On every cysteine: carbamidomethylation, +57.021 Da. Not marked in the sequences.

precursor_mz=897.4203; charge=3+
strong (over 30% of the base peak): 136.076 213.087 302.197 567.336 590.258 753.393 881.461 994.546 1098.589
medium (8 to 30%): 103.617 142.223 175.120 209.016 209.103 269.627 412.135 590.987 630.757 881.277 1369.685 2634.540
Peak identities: y1 175.120, y5 567.336, y7 753.393, y8 881.461, y9 994.546, y12 1369.685, b2 209.103, internal DP 213.087, immonium Y 136.076
Call: HASTVGASSSSYADPDYLQADLAHAR
Chance of being right: 90%
Elemental formula: C114H172N34O42; Calculated monoisotopic mass: 2689.2368 Da; Intensity explained: 46%; Cleavages seen: 7 of 25; Neutral mass: 2689.239 Da

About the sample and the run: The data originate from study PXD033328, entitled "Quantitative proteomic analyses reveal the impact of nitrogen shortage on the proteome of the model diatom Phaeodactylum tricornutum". The sample was obtained from Phaeodactylum tricornutum. 20 µg protein stacked in NuPAGE gel, in-gel trypsin digestion, tip-based strong cation exchange into 4 fractions, C18 desalting; nanoLC (Reprosil C18, 140 min gradient) on Q Exactive HF, data-dependent MS/MS. The sample: strain: Pt1 CCMP2561; material: cells; time: 7 days. Digested with trypsin. The spectra come from Q Exactive HF, and fragmentation was by HCD.